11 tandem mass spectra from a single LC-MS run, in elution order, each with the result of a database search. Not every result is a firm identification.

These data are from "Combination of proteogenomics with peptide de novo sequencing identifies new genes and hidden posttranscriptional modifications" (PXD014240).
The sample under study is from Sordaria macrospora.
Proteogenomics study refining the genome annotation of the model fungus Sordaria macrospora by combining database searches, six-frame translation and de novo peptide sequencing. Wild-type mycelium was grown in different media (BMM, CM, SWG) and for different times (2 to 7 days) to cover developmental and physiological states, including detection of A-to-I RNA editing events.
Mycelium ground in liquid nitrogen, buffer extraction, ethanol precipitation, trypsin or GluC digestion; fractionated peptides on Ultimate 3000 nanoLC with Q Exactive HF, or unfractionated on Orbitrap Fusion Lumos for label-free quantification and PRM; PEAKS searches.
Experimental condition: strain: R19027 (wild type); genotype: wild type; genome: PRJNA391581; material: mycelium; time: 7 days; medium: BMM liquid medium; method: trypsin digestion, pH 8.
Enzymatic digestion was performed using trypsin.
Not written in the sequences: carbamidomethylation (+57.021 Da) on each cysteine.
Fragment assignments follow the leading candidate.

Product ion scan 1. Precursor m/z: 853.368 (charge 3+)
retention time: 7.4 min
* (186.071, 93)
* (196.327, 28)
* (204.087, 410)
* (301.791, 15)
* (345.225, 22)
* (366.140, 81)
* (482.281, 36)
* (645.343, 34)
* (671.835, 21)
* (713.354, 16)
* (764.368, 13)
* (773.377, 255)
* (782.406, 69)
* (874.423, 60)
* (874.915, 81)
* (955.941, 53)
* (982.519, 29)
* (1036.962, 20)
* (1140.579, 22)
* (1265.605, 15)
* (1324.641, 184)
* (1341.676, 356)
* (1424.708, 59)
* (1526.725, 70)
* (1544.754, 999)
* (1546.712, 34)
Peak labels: 204.087 (ox HexNAc); 345.225 (y3); 366.140 (ox HexHexNAc); 482.281 (y4); 645.343 (y5); 782.406 (y6); 874.423 (Y2²⁺); 982.519 (y8); 1140.579 (y10); 1341.676 (Y0); 1544.754 (Y1)
Best hit: SN[Glycan:HexNAc2Hex5]GTSIHYHGLR (confidence 90%)
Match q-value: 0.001
Residues the ladder does not order: S1-N2, G3-T4, S5-I6, G10-R12

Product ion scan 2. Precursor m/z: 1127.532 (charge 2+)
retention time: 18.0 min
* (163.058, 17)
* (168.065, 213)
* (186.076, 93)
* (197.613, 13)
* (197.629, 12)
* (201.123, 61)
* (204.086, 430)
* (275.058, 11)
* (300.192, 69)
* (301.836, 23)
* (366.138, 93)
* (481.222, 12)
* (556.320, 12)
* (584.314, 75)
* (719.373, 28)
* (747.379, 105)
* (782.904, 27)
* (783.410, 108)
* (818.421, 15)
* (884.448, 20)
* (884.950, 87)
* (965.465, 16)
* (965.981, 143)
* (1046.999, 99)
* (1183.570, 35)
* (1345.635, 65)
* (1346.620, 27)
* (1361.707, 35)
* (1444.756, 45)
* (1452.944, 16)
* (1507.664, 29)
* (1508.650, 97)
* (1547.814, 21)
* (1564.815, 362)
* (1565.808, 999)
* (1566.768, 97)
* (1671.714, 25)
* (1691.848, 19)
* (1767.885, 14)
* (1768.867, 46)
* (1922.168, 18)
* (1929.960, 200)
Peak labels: 168.065 (ox HexNAc-2H2O); 186.076 (ox HexNAc-H2O); 201.123 (b2); 204.086 (ox HexNAc); 300.192 (b3); 366.138 (ox HexHexNAc); 584.314 (b5); 747.379 (b6); 782.904 (Y1²⁺); 884.448 (Y2²⁺); 965.465 (Y3²⁺); 1361.707 (Y0); 1564.815 (Y1); 1767.885 (Y2); 1929.960 (Y3)
Best hit: SIVFHYPN[Glycan:HexNAc2Hex3]KTR (confidence 90%)
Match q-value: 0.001
Residues the ladder does not order: S1-I2, F4-H5, P7-R11

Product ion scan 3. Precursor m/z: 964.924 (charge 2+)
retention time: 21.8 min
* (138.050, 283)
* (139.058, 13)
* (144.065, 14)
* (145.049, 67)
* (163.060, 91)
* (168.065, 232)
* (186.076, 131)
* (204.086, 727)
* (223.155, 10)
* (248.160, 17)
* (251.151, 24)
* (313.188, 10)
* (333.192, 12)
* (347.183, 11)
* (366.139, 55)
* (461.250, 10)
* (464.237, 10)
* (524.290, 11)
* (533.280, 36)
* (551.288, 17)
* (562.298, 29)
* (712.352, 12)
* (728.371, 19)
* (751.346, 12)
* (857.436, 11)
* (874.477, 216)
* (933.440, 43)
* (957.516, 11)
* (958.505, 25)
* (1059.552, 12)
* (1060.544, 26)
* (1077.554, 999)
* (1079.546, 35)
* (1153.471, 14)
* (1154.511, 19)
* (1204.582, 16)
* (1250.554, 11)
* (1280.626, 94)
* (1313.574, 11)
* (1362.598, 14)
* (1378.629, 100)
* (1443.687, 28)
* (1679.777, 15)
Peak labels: 144.065 (ox HexNAc fragment); 168.065 (ox HexNAc-2H2O); 186.076 (ox HexNAc-H2O); 204.086 (ox HexNAc); 313.188 (b3); 333.192 (y2); 366.139 (ox HexHexNAc); 461.250 (y3); 562.298 (y4); 728.371 (b6); 874.477 (Y0); 1077.554 (Y1); 1280.626 (Y2)
Best hit: VN[Glycan:HexNAc2Hex4]VTQWK (confidence 90%)
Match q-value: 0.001
Residues the ladder does not order: V1-V3

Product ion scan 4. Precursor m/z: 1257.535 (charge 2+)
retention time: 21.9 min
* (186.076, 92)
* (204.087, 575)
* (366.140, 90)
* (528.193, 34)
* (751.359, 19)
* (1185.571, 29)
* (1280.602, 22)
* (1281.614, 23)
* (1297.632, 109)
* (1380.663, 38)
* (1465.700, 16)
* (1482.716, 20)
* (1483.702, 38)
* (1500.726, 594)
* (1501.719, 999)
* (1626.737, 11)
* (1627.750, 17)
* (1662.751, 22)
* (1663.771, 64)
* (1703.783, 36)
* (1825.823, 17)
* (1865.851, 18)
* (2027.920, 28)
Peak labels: none
Best hit: no confident match

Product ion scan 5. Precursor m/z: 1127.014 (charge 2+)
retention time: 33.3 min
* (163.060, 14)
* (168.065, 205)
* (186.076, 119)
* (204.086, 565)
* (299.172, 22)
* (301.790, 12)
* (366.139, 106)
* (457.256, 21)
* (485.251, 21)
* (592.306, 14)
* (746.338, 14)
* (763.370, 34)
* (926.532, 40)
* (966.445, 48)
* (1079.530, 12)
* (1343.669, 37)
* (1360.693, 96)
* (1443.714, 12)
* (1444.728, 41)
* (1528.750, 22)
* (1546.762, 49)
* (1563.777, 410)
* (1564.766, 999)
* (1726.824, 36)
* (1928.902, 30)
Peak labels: 168.065 (ox HexNAc-2H2O); 186.076 (ox HexNAc-H2O); 204.086 (ox HexNAc); 299.172 (b3); 366.139 (ox HexHexNAc); 457.256 (a4); 485.251 (b4); 592.306 (y5); 746.338 (y7-NH3); 763.370 (y7); 1360.693 (Y0); 1563.777 (Y1); 1928.902 (Y3)
Best hit: LANWIGN[Glycan:HexNAc2Hex3]TTTNR (confidence 90%)
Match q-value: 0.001
Residues the ladder does not order: L1-N3, G6-N7, T8-R12

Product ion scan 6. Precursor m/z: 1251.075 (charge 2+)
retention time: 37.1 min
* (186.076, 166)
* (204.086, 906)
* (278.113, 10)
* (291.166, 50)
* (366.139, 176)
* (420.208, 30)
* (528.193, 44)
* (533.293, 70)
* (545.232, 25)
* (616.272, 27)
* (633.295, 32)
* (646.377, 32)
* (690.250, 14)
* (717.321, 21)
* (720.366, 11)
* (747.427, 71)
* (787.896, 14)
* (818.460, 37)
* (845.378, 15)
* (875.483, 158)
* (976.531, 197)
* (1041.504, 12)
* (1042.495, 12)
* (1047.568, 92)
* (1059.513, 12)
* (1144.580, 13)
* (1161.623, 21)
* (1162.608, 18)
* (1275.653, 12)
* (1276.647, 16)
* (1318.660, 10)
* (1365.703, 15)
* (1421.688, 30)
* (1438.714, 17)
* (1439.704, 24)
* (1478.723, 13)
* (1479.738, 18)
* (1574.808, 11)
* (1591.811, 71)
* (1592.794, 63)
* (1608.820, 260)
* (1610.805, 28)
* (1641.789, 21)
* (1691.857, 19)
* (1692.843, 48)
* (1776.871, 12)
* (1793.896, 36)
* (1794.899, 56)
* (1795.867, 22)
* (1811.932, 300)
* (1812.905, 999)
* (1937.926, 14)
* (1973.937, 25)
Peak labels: none
Best hit: no reliable match

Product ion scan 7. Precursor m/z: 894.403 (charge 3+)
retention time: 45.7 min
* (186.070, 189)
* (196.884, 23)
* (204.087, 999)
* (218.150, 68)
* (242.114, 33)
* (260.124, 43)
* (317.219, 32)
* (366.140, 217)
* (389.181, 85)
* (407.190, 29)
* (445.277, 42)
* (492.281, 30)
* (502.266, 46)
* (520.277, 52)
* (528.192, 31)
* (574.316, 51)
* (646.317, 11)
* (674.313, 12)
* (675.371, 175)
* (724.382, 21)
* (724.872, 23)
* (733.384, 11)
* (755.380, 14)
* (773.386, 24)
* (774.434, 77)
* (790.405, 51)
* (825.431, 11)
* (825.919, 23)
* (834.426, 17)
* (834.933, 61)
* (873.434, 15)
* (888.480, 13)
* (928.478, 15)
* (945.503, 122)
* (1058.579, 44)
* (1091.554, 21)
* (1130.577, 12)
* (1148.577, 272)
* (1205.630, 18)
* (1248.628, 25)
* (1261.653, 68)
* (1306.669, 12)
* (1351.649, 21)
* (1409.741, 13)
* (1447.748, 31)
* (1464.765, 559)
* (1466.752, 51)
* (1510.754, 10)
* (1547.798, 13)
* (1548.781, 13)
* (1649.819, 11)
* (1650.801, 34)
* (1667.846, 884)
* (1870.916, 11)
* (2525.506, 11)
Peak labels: 204.087 (ox HexNAc); 218.150 (y2); 242.114 (b3-H2O); 260.124 (b3); 317.219 (y3); 366.140 (ox HexHexNAc); 389.181 (b4-H2O); 407.190 (b4); 445.277 (y4); 492.281 (a5); 502.266 (b5-H2O); 520.277 (b5); 528.192 (ox Hex2HexNAc); 574.316 (y5); 674.313 (b7-NH3); 675.371 (y6); 773.386 (b8-NH3); 774.434 (y7); 790.405 (b8); 834.426 (Y1²⁺); 873.434 (b9-H2O); 888.480 (y8); 928.478 (y9-NH3); 945.503 (y9); 1058.579 (y10); 1148.577 (b11); 1464.765 (Y0); 1667.846 (Y1); 1870.916 (Y2)
Best hit: SATFLGN[Glycan:HexNAc2Hex5]VTEQVAK (confidence 90%)
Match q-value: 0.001
Residues the ladder does not order: S1-T3, A13-K14

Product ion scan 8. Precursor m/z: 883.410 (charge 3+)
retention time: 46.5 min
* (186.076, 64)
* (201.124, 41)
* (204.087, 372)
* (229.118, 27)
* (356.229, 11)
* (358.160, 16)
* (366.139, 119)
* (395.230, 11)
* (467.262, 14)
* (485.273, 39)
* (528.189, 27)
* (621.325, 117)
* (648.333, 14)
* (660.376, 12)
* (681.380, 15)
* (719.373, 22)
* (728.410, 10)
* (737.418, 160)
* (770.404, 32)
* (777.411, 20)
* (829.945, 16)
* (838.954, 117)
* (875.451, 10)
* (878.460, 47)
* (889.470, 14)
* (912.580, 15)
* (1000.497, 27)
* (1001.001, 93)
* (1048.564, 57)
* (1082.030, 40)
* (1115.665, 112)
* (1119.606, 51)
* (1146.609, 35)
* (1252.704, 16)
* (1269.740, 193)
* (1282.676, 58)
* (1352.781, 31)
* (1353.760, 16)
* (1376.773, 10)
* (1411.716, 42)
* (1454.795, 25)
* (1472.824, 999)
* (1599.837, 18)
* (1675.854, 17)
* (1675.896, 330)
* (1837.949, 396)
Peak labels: 186.076 (ox HexNAc-H2O); 201.124 (a2); 204.087 (ox HexNAc); 229.118 (b2); 356.229 (int. LKN); 358.160 (b3); 366.139 (ox HexHexNAc); 528.189 (ox Hex2HexNAc); 681.380 (b6); 912.580 (y8); 1000.497 (Y4²⁺); 1269.740 (Y0); 1472.824 (Y1); 1675.896 (Y2); 1837.949 (Y3)
Best hit: DLEPLLKN[Glycan:HexNAc2Hex6]LSK (confidence 90%)
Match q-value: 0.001
Residues the ladder does not order: D1-L2, P4-L6, K7-K11

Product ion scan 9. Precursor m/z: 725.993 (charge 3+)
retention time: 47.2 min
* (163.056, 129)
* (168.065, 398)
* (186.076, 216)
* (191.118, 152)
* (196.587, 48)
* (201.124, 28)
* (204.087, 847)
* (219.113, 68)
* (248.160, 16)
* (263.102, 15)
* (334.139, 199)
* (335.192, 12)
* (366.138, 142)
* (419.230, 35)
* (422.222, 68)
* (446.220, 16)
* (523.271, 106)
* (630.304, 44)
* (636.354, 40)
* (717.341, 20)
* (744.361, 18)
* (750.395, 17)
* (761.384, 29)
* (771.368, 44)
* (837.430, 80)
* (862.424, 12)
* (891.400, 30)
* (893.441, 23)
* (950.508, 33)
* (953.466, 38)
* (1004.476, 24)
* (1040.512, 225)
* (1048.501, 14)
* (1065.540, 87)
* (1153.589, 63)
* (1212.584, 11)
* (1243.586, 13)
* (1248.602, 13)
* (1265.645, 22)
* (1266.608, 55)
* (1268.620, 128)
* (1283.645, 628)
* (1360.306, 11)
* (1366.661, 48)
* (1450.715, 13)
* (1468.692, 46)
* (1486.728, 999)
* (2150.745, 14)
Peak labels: 168.065 (ox HexNAc-2H2O); 186.076 (ox HexNAc-H2O); 191.118 (a2); 201.124 (int. IS); 204.087 (ox HexNAc); 219.113 (b2); 248.160 (y2); 263.102 (int. FD); 334.139 (b3); 335.192 (y3); 366.138 (ox HexHexNAc); 422.222 (y4); 523.271 (y5); 636.354 (y6); 744.361 (b7-NH3); 750.395 (y7); 761.384 (b7); 837.430 (y8); 862.424 (b8); 950.508 (y9); 1048.501 (y10-NH3); 1065.540 (y10); 1283.645 (Y0); 1486.728 (Y1)
Best hit: AFDISN[Glycan:HexNAc2Hex3]LTSSTK (confidence 90%)
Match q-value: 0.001
Residues the ladder does not order: A1-F2, T11-K12

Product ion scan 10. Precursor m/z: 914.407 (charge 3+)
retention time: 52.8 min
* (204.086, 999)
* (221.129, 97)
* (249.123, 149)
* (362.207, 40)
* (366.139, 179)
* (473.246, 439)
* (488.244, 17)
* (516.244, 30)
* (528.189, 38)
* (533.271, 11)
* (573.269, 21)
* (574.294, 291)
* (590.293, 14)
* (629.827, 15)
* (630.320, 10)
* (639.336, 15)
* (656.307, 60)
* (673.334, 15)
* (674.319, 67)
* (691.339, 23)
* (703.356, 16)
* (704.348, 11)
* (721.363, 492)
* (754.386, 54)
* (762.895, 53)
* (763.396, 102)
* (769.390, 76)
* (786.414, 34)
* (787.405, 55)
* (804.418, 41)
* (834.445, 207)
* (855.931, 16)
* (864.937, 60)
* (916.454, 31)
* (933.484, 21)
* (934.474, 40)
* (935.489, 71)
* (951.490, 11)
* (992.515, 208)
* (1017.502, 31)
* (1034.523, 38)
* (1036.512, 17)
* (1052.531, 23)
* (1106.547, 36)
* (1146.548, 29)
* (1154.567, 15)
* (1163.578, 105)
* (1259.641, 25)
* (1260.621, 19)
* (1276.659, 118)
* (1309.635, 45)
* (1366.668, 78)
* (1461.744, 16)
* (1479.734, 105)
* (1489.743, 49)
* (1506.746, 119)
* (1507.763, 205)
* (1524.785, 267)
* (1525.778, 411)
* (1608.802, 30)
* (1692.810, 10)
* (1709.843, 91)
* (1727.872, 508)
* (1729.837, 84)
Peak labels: 204.086 (ox HexNAc); 221.129 (a2); 249.123 (b2); 362.207 (b3); 366.139 (ox HexHexNAc); 473.246 (y4); 488.244 (y9-NH3²⁺); 516.244 (b5-NH3); 528.189 (ox Hex2HexNAc); 533.271 (b5); 573.269 (b6-NH3); 574.294 (y5); 590.293 (b6); 629.827 (y12-H2O²⁺); 630.320 (y12-NH3²⁺); 673.334 (b7-H2O); 674.319 (b7-NH3); 691.339 (b7); 703.356 (y6-H2O); 721.363 (y6); 762.895 (Y0²⁺); 786.414 (b8-H2O); 787.405 (b8-NH3); 804.418 (b8); 834.445 (y7); 933.484 (b9-H2O); 934.474 (b9-NH3); 935.489 (y8); 951.490 (b9); 992.515 (y9); 1034.523 (b10-H2O); 1052.531 (b10); 1106.547 (y10); 1146.548 (y11-NH3); 1163.578 (y11); 1259.641 (y12-NH3); 1276.659 (y12); 1524.785 (Y0); 1525.778 (Y0 13C); 1727.872 (Y1)
Best hit: TFLGN[Glycan:HexNAc2Hex5]GTIFTPNSR (confidence 90%)
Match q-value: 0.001
Residues the ladder does not order: T1-F2, P11-R14

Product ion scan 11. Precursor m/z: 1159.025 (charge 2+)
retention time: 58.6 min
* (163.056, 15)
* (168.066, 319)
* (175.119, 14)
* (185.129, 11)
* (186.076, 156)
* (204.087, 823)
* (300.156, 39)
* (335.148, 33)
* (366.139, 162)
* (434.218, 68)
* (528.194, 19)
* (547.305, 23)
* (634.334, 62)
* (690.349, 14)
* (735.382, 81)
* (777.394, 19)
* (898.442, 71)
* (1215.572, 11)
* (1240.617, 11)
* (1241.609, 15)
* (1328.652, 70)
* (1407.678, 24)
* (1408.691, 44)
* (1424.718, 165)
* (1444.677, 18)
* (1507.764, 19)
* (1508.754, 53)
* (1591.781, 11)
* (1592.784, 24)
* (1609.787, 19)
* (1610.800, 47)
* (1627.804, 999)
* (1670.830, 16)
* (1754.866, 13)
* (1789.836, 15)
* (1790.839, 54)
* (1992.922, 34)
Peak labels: 168.066 (ox HexNAc-2H2O); 175.119 (y1); 185.129 (b2); 186.076 (ox HexNAc-H2O); 204.087 (ox HexNAc); 300.156 (b3); 335.148 (y2); 366.139 (ox HexHexNAc); 434.218 (y3); 528.194 (ox Hex2HexNAc); 547.305 (y4); 634.334 (y5); 690.349 (b6); 735.382 (y6); 898.442 (y7); 1424.718 (Y0); 1627.804 (Y1); 1992.922 (Y3)
Best hit: AIDLN[Glycan:HexNAc2Hex3]YTSIVCR (confidence 90%)
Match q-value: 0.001
Residues the ladder does not order: A1-I2, L4-N5